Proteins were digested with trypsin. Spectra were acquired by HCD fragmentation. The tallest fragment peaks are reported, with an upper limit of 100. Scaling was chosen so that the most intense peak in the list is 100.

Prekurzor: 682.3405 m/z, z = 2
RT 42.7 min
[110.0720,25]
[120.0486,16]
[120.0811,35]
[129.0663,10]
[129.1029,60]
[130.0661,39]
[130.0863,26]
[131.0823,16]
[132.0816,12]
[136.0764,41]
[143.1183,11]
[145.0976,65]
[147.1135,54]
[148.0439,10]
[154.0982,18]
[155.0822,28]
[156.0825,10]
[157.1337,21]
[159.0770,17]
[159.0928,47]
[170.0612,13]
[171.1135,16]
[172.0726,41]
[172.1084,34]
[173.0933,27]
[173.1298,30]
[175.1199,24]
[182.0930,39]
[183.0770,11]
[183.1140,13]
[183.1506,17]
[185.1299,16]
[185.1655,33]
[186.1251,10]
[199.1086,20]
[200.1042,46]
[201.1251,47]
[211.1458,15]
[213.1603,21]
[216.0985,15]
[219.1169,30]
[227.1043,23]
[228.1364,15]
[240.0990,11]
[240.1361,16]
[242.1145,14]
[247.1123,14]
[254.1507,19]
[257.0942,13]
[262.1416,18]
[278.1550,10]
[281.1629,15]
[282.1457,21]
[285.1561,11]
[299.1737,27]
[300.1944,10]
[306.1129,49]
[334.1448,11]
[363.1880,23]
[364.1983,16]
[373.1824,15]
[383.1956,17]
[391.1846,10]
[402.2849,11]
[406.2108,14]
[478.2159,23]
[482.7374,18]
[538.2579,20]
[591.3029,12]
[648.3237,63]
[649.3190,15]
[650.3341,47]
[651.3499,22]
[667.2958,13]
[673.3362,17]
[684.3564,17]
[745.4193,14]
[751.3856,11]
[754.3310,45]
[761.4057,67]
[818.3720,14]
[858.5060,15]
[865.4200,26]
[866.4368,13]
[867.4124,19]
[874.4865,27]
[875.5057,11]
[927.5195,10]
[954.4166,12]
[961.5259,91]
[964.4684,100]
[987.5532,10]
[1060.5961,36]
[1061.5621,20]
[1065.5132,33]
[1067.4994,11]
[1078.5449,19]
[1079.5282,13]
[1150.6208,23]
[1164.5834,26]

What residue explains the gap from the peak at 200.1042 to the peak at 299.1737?
The spacing of 99.0695 matches valine (V), whose residue mass is 99.0684.

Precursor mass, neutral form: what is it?
Neutral mass: 1362.666 Da; formula: (m/z − 1.00728) × 2.

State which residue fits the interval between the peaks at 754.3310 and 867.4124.
The gap equals 113.0814 and corresponds to leucine or isoleucine (L/I), which has a residue mass of 113.0841.

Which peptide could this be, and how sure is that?
QAVTPLSEFEDK
Probability: 99%
Other contenders: none close

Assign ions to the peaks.
y1 at 147.1135; y2 at 262.1416; y3 at 391.1846; y4 at 538.2579; y5 at 667.2958; y6 at 754.3310; y7 at 867.4124; y8 at 964.4684; y8 2+ at 482.7374; y9 at 1065.5132; y10 at 1164.5834; b2 at 200.1042; b3 at 299.1737; y1-H2O at 129.1029; y1-NH3 at 130.0863; b2-H2O at 182.0930; b2-NH3 at 183.0770; b3-H2O at 281.1629; b3-NH3 at 282.1457; b4-NH3 at 383.1956; a2 at 172.1084; p-H2O 2+ at 673.3362; F immonium at 120.0811
Further peaks fit a co-eluting peptide: VIYELIDDVRK (2+), giving b2 at 213.1603; y3 at 402.2849; y6 at 745.4193; y7 at 858.5060; y8 at 987.5532; y9 at 1150.6208